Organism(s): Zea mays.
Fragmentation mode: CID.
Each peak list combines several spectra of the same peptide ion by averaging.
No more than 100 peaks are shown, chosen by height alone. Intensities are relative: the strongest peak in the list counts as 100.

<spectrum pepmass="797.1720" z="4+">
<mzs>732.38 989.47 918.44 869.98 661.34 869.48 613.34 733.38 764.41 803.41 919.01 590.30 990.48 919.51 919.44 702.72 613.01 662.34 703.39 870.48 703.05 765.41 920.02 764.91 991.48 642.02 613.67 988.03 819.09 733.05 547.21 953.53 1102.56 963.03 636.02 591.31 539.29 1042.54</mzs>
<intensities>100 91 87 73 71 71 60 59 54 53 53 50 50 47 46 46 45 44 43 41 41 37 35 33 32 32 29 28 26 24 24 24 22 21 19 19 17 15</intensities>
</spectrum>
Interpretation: APWAILAENPHTILPLVSC(+57.02)IADAAASLQDK (90%)
PTMs: carbamidomethylation on C19 | Theoretical neutral mass: 3184.6591 Da | Intensity explained: 74% | Bond coverage: 11 of 29
Assignments: 539.29 b5, 590.30 y5, 591.31 y5 isotope, 661.34 y6, 662.34 y6 isotope, 732.38 y7, 733.38 y7 isotope, 764.41 b14(2+), 764.91 b14(2+) isotope, 765.41 b14(2+) 2nd isotope, 803.41 y8, 869.48 b16(2+), 869.98 b16(2+) isotope, 870.48 b16(2+) 2nd isotope, 918.44 y9, 919.01 b17(2+), 919.44 y9 isotope, 919.51 b17(2+) isotope, 920.02 b17(2+) 2nd isotope, 953.53 b18-H2O(2+), 989.47 y10, 990.48 y10 isotope, 991.48 y10 2nd isotope, 1042.54 b19(2+), 1102.56 y11